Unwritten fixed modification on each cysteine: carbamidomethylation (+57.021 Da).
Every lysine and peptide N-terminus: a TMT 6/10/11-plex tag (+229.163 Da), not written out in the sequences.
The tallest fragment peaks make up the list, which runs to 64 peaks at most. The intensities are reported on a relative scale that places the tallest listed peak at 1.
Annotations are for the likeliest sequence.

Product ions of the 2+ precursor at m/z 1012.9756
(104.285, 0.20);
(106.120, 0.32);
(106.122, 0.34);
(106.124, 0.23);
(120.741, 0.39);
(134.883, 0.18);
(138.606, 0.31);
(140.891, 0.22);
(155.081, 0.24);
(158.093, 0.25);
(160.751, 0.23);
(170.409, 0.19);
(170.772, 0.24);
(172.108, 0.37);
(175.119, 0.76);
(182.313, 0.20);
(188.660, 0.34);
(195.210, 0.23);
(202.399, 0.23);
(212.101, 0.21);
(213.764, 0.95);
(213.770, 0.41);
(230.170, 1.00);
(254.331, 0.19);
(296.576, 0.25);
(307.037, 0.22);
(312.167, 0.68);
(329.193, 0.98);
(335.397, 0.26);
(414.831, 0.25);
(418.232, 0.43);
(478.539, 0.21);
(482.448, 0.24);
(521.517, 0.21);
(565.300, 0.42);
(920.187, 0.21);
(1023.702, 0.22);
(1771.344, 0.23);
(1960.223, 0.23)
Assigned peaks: 158.093 is y1-17, 175.119 is y1, 230.170 is whole tag, 312.167 is y3-17, 329.193 is y3, 418.232 is b2, 565.300 is b3
Putative peptide: MGFLDSGAESDDLEPGR
Posterior probability: 90%
PTMs: only the fixed ones
Elemental formula: C82[13C]4H134N21[15N]O32S
Calculated monoisotopic mass: 2023.9360 Da
Mass error: +0.3 ppm
Bond coverage: 4 of 16
Observed mass: 2023.937 Da
Order not shown by the fragments: M1-G2, L4-E14, P15-G16

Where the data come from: Species: Drosophila melanogaster. Recorded for this sample: material: whole embryos; time: 3-5 h after egg laying (post-MZT); extract: iPOND streptavidin pull-down of EdU-labelled nascent chromatin; multiplexed conditions: EdU pulse and thymidine chase replicates. Cleaved with trypsin. Method used for fragmentation: HCD.